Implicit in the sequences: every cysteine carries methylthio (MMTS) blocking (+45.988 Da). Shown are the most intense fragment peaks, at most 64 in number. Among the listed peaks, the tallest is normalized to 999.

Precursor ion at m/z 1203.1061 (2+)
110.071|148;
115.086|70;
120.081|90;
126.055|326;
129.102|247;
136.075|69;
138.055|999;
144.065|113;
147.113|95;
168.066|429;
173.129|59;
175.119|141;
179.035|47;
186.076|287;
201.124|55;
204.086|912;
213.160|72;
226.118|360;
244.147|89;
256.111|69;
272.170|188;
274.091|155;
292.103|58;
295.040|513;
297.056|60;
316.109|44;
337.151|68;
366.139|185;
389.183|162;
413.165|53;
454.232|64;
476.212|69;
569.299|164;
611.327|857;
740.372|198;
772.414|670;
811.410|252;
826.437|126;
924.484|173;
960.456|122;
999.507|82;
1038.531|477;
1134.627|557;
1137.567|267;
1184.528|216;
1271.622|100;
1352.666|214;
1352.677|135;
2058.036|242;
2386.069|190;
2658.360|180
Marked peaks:
* 175.119 = y1
* 272.170 = y2
* 611.327 = y5
* 740.372 = y6
* 811.410 = y7
* 924.484 = y8
* 1134.627 = y10
* 772.414 = y14++
* 1038.531 = y19++
* 201.124 = b2
* 2058.036 = y19-H2O
* 173.129 = a2
* 389.183 = int(PQY)
* 476.212 = int(PQYS)
* 136.075 = Y immonium
Proposed peptide: SLEPQYSGPPQSPLLAEPQNPR
Assignment confidence: 90%
Molecular formula: C106H165N29O35; Monoisotopic mass: 2404.2023 Da; Matched intensity: 36%; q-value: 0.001

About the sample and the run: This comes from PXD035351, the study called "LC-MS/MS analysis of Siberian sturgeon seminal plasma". Organism: Acipenser baerii. Recorded for this sample: material: seminal plasma; treatment: LH-RH injection. Digestion enzyme: trypsin. Instrument for these spectra: Orbitrap Exploris 480.